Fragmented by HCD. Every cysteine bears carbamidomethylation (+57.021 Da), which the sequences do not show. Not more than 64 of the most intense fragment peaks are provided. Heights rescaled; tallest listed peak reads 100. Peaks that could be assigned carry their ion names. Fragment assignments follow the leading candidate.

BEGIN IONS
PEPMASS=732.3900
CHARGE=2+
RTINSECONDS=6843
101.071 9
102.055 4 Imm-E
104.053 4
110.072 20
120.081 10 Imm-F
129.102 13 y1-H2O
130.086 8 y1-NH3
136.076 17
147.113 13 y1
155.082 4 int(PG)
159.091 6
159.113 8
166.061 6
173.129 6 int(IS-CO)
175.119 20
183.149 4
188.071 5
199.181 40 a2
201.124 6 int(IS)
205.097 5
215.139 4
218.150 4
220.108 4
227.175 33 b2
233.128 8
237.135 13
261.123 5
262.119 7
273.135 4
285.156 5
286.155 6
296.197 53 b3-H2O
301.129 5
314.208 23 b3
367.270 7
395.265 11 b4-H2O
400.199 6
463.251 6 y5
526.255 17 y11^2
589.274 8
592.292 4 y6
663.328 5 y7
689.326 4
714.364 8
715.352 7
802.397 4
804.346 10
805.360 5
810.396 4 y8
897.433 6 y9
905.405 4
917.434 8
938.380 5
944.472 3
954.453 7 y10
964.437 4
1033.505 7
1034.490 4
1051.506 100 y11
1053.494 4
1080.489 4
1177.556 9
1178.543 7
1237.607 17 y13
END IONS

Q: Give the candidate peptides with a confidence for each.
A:
1. LISVPGSFAESGATK: 99%

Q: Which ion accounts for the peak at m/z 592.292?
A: The annotation at m/z 592.292 is y6, which stands for the last 6 residues (ESGATK), charge 1+.